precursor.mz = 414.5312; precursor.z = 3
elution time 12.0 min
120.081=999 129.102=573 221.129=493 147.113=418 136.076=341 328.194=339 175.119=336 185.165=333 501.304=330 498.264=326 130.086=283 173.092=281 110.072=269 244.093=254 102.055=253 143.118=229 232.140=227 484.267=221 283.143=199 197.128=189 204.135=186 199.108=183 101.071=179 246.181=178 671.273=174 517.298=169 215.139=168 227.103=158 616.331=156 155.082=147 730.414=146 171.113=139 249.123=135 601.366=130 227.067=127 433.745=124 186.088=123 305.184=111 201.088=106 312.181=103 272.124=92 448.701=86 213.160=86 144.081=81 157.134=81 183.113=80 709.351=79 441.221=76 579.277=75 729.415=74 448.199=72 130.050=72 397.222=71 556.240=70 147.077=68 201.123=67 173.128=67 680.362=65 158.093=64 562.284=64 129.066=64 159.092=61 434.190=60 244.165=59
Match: AEANFFKDDGK - probable, 95%
Theoretical neutral mass: 1240.5724 Da | Bonds covered: 7 of 10 | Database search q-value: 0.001 | Protein: Nascent polypeptide-associated complex subunit beta-1 (EGD1, Q02642) | Protein positions: 60-70 | Taxon: Saccharomyces cerevisiae | Cleavage: one end was not made by the enzyme | Order not fixed by the main ion series: A1-E2, N4-F5
Fragment assignments: y1 147.113; y2 204.135; y4 434.190; y5 562.284; y6 709.351; b2 201.088; b3 272.124; y1-H2O 129.102; y1-NH3 130.086; a2 173.092; immonium E 102.055; immonium F 120.081

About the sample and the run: Sample from Saccharomyces cerevisiae. The peptides come from proteins digested with trypsin. Mass spectrometer Q Exactive HF, fragmentation HCD.